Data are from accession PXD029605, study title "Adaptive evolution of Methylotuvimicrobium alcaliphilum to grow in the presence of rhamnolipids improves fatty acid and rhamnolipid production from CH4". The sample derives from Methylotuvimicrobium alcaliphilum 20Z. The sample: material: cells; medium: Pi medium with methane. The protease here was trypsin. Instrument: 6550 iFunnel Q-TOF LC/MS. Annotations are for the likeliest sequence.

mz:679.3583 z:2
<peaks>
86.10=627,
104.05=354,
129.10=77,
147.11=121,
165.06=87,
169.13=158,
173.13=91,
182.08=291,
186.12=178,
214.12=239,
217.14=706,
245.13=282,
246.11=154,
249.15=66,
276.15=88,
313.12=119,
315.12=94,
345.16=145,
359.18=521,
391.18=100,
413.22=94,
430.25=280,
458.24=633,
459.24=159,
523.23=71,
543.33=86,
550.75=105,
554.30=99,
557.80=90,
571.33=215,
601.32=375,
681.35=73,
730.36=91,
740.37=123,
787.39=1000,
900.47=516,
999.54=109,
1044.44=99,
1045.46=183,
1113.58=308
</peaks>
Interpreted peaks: 787.39 y7 | 217.14 a2 | 458.24 b4 | 86.10 imm(L/I) | 359.18 b3 | 900.47 y8 | 601.32 y5 | 104.05 imm(M) | 1113.58 y10 | 245.13 b2 | 430.25 a4 | 214.12 internal NV | 571.33 b5 | 186.12 internal NV-CO | 345.16 internal MNV | 740.37 b7-NH3 | 147.11 y1 | 999.54 y9 | 391.18 y3 | 554.30 b5-NH3 | 730.36 y6 | 276.15 y2 | 543.33 a5 | 129.10 y1-H2O
Assignment: IMNVLGEPIDEK
Assignment confidence: 0.90
PTMs: none
Calculated mass: 1356.6959 Da
Precursor error: +4.5 ppm
Matched intensity: 79%
Backbone bonds with an ion: 9 of 11
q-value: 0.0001
Taxon: Methylotuvimicrobium alcaliphilum